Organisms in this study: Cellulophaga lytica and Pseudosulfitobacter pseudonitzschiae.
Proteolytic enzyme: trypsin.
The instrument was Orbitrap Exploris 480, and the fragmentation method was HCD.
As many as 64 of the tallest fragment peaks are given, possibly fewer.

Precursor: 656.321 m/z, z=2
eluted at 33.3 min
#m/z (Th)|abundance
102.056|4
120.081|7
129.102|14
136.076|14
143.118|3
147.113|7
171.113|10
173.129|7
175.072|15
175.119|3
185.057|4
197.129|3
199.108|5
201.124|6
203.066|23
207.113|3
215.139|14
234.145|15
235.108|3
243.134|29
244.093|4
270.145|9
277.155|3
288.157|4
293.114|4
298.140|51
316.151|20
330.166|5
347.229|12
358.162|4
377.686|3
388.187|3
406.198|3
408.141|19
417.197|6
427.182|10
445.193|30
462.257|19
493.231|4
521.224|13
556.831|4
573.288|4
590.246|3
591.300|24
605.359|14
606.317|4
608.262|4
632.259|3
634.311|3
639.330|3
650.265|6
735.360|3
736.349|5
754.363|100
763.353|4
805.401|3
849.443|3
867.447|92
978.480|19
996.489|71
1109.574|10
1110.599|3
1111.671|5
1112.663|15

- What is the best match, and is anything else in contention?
    DSLEIYEDLSK (0.99)

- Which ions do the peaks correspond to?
  754.363	y6
867.447	y7
996.489	y8
298.140	b3-18
445.193	b4
243.134	internal LE
591.300	y5
203.066	b2
316.151	b3
462.257	y4
408.141	internal YED
978.480	y8-18
234.145	y2
175.072	a2
215.139	internal LE-28
129.102	y1-18
136.076	Imm-Y
521.224	internal IYED
347.229	y3
1109.574	y9
427.182	b4-18
147.113	y1
173.129	internal SL-28
201.124	internal SL
417.197	a4
330.166	internal SLE
736.349	y6-18
288.157	a3
185.057	b2-18
293.114	internal YE
573.288	y5-18
358.162	internal EDL
102.056	Imm-E
277.155	internal IY
849.443	y7-18
377.686	y6^2+
406.198	internal EIY
388.187	internal EIY-18

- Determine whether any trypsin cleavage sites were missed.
  No.

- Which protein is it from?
  Uncharacterized protein (Celly_1348, F0RHD4, Cellulophaga lytica), residues 302 to 312.

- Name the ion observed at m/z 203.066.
  Ion b2 is the peak at m/z 203.066: the first 2 residues (DS), charge 1+.